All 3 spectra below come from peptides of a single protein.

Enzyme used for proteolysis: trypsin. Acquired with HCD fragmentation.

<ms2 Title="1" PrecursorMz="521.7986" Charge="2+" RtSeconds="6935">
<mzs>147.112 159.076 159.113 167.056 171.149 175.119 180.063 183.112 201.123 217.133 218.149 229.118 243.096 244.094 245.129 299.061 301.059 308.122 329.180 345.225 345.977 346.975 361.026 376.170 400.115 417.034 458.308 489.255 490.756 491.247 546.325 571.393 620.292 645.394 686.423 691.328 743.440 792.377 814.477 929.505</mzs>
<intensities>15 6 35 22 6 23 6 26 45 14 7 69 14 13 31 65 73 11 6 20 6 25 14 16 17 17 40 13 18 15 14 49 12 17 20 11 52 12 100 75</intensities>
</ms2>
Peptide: LDAGDIIGIR, very strong
Ions assigned: 175.12 is y1 | 201.12 is a2 | 229.12 is b2 | 244.09 is int DAG | 345.23 is y3 | 458.31 is y4 | 571.39 is y5 | 686.42 is y6 | 743.44 is y7 | 814.48 is y8 | 929.51 is y9
Probable second peptide in the scan: SVPFMLVTAESEQK, 3+, precursor 522.60. Ions: 147.11 is y1 | 491.25 is y4 | 620.29 is y5 | 691.33 is y6 | 792.38 is y7

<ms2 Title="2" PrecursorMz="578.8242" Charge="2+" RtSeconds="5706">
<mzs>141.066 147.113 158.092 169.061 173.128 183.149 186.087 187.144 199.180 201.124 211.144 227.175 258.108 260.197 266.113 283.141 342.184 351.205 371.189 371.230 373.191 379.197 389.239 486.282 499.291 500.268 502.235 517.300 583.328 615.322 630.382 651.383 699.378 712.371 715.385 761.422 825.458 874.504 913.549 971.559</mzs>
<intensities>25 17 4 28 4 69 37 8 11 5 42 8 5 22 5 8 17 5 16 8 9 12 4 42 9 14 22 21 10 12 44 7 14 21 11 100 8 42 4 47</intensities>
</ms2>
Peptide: ANPLMLQEIK, very strong
Ions assigned: 147.11 is y1 | 158.09 is a2 | 169.06 is b2-NH3 | 183.15 is int PL-CO | 186.09 is b2 | 211.14 is int PL | 258.11 is int QE | 260.20 is y2 | 266.11 is b3-NH3 | 283.14 is b3 | 342.18 is int PLM | 371.19 is int LQE | 371.23 is y3-H2O | 373.19 is int MLQ | 379.20 is b4-NH3 | 389.24 is y3 | 486.28 is y8 2+ | 499.29 is y4-H2O | 500.27 is y4-NH3 | 502.24 is int MLQE | 517.30 is y4 | 583.33 is int PLMLQ | 630.38 is y5 | 712.37 is int PLMLQE | 761.42 is y6 | 874.50 is y7 | 971.56 is y8

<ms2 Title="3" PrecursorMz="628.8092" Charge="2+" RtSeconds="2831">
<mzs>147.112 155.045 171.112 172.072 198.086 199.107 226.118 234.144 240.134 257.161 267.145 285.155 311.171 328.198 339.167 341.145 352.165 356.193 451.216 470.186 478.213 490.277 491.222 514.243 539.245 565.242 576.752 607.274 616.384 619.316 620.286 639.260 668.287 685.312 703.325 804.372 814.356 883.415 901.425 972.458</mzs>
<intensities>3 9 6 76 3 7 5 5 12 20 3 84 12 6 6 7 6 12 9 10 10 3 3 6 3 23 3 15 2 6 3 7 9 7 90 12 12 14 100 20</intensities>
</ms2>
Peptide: GNLAPTPQDESK, very strong
Ions assigned: 147.11 is y1 | 155.05 is b2-NH3 | 171.11 is int PT-CO | 172.07 is b2 | 199.11 is int PT | 226.12 is int PQ | 234.14 is y2 | 257.16 is a3 | 267.15 is b3-H2O | 285.16 is b3 | 328.20 is a4 | 339.17 is b4-NH3 | 341.15 is int PQD | 352.17 is y6 2+ | 356.19 is b4 | 451.22 is y8 2+ | 470.19 is int PQDE | 478.21 is y4 | 539.25 is int PTPQD | 668.29 is int PTPQDE | 685.31 is y6-H2O | 703.33 is y6 | 804.37 is y7 | 883.42 is y8-H2O | 901.43 is y8 | 972.46 is y9

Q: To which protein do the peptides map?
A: Methionyl-tRNA formyltransferase (fmt, Q6MJL7, Bdellovibrio bacteriovorus).

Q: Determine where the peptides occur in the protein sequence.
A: ANPLMLQEIK (71-80), LDAGDIIGIR (147-156), GNLAPTPQDESK (191-202).

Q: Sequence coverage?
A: 32 of 318 residues; coverage 10%.